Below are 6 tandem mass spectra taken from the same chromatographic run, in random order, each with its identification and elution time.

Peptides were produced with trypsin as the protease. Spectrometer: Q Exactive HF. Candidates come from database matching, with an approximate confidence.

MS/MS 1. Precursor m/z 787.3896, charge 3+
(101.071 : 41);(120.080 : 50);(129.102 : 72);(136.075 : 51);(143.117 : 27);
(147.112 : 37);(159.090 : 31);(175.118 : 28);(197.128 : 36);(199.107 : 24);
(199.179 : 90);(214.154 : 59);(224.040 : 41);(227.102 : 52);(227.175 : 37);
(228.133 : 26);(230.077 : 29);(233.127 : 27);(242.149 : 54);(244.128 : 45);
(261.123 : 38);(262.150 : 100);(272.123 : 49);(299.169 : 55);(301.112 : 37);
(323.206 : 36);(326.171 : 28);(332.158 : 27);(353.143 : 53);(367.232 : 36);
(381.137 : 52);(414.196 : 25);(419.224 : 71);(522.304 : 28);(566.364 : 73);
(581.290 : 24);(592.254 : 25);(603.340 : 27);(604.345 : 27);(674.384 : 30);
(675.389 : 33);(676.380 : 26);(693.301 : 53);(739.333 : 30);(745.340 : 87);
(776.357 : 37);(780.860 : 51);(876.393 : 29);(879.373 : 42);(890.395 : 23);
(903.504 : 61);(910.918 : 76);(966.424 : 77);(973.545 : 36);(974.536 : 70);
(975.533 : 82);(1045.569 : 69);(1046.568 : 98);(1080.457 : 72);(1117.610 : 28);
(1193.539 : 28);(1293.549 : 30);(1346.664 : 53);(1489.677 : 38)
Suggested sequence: QLGLQPYAPVSQAMHNFTDSR
Match confidence: near certain
Identified fragments: a1 at 101.07; Imm-F at 120.08; Imm-Y at 136.08; y1 at 175.12; a2 at 214.15; b2 at 242.15; y2 at 262.15; b3 at 299.17; internal PYA at 332.16; b5-H2O at 522.30; y6 at 739.33; y13++ at 745.34; y14++ at 780.86; y7 at 876.39; y16++ at 910.92; y11 at 1293.55; y13 at 1489.68
Eluted at 47.7 min

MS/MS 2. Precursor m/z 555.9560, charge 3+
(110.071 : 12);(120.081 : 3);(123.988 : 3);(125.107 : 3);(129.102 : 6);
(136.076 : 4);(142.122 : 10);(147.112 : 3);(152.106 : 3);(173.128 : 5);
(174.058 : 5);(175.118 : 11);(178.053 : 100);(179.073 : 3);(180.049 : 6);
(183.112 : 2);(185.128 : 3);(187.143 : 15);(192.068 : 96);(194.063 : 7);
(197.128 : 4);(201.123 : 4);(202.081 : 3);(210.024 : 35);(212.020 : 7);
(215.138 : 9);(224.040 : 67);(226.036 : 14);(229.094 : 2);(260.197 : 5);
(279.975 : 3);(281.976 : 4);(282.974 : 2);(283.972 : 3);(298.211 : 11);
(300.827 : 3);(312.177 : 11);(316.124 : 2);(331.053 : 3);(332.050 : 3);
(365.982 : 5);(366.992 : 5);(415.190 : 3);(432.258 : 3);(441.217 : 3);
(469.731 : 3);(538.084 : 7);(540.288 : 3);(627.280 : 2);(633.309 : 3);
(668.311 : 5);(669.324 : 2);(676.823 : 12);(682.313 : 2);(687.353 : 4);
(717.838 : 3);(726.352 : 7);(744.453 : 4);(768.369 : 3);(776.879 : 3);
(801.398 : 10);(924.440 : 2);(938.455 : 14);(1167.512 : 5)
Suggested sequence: LTVSNNVHNFVEHR
Match confidence: near certain
Identified fragments: Imm-H at 110.07; Imm-F at 120.08; y1 at 175.12; a2 at 187.14; b2-H2O at 197.13; b2 at 215.14; y2 at 312.18; internal SNN at 316.12; internal VSNN at 415.19; y3 at 441.22; y7++ at 469.73; y4 at 540.29; y10++ at 633.31; y11-NH3++ at 668.31; b12-NH3++ at 669.32; y11++ at 676.82; y5 at 687.35; y12-NH3++ at 717.84; y12++ at 726.35; y13-NH3++ at 768.37; y13++ at 776.88; y6 at 801.40; y7 at 938.46
Eluted at 27.5 min

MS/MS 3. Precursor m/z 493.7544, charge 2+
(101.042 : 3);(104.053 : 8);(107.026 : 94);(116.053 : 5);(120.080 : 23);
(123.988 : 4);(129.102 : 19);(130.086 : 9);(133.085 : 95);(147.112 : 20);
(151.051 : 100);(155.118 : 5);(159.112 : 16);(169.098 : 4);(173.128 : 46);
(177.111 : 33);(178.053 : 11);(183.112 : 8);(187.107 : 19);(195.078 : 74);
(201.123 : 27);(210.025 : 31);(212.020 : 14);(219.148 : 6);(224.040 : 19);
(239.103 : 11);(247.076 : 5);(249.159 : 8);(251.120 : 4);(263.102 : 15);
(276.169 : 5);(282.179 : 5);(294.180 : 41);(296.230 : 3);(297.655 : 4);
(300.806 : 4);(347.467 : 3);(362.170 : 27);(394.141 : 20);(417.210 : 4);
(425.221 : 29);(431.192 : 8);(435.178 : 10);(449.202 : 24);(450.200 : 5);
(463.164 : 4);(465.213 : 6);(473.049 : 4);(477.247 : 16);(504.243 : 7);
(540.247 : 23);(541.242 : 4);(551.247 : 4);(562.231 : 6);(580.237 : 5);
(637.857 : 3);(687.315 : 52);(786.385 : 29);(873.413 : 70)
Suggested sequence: ISVFDMFK
Match confidence: near certain
Identified fragments: Imm-M at 104.05; Imm-F at 120.08; y1-H2O at 129.10; y1-NH3 at 130.09; y1 at 147.11; a2 at 173.13; b2-H2O at 183.11; b2 at 201.12; y2-H2O at 276.17; b3-H2O at 282.18; y2 at 294.18; internal VFD at 362.17; internal FDM at 394.14; y3 at 425.22; internal SVFD at 449.20; y4 at 540.25; y5 at 687.32; y6 at 786.39; y7 at 873.41
Eluted at 56.9 min

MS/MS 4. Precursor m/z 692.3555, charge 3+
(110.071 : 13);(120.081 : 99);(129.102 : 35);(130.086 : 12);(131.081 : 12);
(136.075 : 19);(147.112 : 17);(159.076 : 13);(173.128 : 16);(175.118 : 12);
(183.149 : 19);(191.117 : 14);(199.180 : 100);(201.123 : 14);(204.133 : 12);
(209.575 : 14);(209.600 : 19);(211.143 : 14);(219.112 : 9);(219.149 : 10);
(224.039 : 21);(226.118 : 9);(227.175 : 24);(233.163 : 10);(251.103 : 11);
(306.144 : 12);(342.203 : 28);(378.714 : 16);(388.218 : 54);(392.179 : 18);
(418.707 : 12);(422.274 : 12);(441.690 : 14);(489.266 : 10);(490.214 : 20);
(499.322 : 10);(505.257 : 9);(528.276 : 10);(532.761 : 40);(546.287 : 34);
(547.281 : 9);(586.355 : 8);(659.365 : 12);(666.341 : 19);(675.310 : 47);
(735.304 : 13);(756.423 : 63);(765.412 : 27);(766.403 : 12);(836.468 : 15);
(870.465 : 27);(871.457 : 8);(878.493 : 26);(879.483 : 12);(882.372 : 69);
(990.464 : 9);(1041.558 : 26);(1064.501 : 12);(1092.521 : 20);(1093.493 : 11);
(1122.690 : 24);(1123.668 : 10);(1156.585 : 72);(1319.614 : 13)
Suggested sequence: FADYRDNPLLNPLGTPSGK
Match confidence: near certain
Identified fragments: Imm-F at 120.08; y1-H2O at 129.10; y1-NH3 at 130.09; internal GT-CO at 131.08; Imm-Y at 136.08; y1 at 147.11; internal GT at 159.08; internal PL-CO at 183.15; a2 at 191.12; y2 at 204.13; internal PL at 211.14; b2 at 219.11; a3 at 306.14; y8++ at 378.71; y4 at 388.22; b7++ at 441.69; y5 at 489.27; b8++ at 490.21; y6-H2O at 528.28; y6 at 546.29; y7 at 659.37; y8 at 756.42; y9 at 870.47; y16++ at 871.46; b7 at 882.37
Looks chimeric with: LIDYLVDEFKK, charge 2, m/z 691.88; its peaks: b2 at 227.18; b3 at 342.20; y3 at 422.27; y5 at 666.34; y6 at 765.41; y7 at 878.49; y8 at 1041.56; y9 at 1156.59
Eluted at 44.6 min

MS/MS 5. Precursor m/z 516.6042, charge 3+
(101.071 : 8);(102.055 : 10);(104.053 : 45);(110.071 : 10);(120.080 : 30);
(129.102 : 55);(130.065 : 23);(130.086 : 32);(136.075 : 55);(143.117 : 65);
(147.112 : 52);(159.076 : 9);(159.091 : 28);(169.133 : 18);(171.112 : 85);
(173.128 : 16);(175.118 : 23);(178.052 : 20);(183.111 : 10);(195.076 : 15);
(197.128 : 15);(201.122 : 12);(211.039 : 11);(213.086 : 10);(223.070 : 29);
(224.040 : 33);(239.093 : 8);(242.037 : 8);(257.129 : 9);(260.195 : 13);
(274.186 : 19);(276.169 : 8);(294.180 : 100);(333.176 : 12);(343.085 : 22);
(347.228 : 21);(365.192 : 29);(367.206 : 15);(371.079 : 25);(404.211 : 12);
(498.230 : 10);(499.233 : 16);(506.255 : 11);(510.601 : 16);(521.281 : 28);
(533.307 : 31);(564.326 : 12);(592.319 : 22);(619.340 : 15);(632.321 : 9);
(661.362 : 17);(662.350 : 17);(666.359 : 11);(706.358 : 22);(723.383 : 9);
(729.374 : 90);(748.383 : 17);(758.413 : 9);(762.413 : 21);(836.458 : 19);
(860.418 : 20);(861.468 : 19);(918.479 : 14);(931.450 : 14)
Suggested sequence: QVRPGANYEWSLK
Match confidence: near certain
Identified fragments: a1 at 101.07; Imm-E at 102.06; y1-H2O at 129.10; y1-NH3 at 130.09; Imm-Y at 136.08; y1 at 147.11; Imm-W at 159.09; y2 at 260.20; y3 at 347.23; b3-NH3 at 367.21; p-H2O+++ at 510.60; b5-NH3 at 521.28; y4 at 533.31; b6-NH3 at 592.32; y5 at 662.35; b7-NH3 at 706.36; b7 at 723.38
Looks chimeric with: VAMPDLAGEK, charge 2, m/z 515.77; its peaks: b2 at 171.11; y3 at 333.18; y4 at 404.21; y6 at 632.32; y7 at 729.37; y8 at 860.42; y9 at 931.45
Eluted at 32.6 min

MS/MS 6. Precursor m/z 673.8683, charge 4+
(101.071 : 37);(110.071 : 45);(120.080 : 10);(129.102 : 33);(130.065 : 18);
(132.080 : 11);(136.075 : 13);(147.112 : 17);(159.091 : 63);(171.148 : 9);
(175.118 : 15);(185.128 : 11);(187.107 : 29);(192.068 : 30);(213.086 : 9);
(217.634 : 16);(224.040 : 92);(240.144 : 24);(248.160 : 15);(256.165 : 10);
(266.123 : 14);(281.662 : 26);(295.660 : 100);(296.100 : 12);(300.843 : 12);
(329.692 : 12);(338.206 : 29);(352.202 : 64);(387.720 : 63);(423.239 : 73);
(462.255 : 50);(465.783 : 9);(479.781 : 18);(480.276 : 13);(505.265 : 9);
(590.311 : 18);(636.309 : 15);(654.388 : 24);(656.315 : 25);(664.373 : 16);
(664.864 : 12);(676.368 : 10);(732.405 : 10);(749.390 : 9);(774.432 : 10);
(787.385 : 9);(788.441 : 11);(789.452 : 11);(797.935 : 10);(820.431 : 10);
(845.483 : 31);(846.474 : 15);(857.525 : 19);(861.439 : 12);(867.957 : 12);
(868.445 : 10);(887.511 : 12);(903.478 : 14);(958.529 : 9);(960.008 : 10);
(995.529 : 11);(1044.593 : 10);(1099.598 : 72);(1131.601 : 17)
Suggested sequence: ARPHQLAAIIEQHQPDVIGLQETK
Match confidence: near certain
Identified fragments: Imm-Q at 101.07; Imm-H at 110.07; y1-H2O at 129.10; y1 at 147.11; internal LA at 185.13; internal PD at 213.09; y2 at 248.16; internal LAA at 256.17; internal HQ at 266.12; b5++ at 295.66; b6++ at 352.20; b7++ at 387.72; b8++ at 423.24; b4 at 462.26; b9++ at 479.78; y4 at 505.27; b5 at 590.31; b12++ at 664.86; b7 at 774.43; y7 at 788.44; b8 at 845.48; y15++ at 867.96; y8 at 887.51; b16++ at 903.48; y17++ at 960.01; y18++ at 995.53; y10 at 1099.60
Eluted at 36.9 min